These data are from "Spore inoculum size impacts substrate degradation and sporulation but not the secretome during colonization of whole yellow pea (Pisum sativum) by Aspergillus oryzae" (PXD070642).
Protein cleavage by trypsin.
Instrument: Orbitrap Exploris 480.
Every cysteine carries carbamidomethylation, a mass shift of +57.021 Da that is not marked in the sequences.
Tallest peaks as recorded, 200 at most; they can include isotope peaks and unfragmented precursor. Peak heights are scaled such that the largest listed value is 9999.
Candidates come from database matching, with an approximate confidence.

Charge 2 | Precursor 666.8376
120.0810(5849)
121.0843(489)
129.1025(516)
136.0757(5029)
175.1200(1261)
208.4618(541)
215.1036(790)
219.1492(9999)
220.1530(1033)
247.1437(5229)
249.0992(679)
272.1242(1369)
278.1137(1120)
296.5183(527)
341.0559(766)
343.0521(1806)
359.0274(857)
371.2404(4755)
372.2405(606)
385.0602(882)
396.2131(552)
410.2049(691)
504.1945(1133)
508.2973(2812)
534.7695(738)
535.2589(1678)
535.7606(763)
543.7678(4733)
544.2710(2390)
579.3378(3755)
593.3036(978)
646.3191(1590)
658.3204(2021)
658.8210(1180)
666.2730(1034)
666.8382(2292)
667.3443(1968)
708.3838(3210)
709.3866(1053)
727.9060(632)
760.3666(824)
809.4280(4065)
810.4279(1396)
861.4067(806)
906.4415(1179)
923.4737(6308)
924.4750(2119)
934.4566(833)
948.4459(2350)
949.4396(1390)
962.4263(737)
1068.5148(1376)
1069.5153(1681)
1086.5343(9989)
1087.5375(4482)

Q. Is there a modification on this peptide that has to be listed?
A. No reportable modification.

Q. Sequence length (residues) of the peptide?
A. Residue count: 11.

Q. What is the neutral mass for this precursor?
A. (m/z − 1.00728) × 2 = 1331.661 Da.

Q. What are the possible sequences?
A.
1. FVYNTEAHPVR | 99%

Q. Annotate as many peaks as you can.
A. 120.0810 = immonium F, 121.0843 = immonium F isotope, 136.0757 = immonium Y, 175.1200 = y1, 219.1492 = a2, 220.1530 = a2 isotope, 247.1437 = b2, 278.1137 = int YN, 371.2404 = y3, 372.2405 = y3 isotope, 396.2131 = y7-H2O^2, 410.2049 = b3, 508.2973 = y4, 534.7695 = y9-H2O^2, 535.2589 = y9-NH3^2, 535.7606 = y9-NH3^2 isotope, 543.7678 = y9^2, 544.2710 = y9^2 isotope, 579.3378 = y5, 593.3036 = y10^2, 658.3204 = precursor-NH3^2, 658.8210 = precursor-NH3^2 isotope, 666.8382 = precursor^2, 667.3443 = precursor^2 isotope, 708.3838 = y6, 709.3866 = y6 isotope, 809.4280 = y7, 810.4279 = y7 isotope, 906.4415 = y8-NH3, 923.4737 = y8, 924.4750 = y8 isotope, 962.4263 = b8, 1068.5148 = y9-H2O, 1069.5153 = y9-NH3, 1086.5343 = y9, 1087.5375 = y9 isotope

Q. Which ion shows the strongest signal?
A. m/z 219.1492: a2, the first 2 residues (FV), charge 1+, minus CO.

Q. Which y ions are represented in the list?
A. y1, y3, y4, y5, y6, y7, y8, y9 and y10.

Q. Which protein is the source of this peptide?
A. Mannosyl-oligosaccharide alpha-1,2-mannosidase 1B (mns1B, Q2ULB2, Aspergillus oryzae), residues 497 to 507.

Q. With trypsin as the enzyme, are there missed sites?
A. It has none.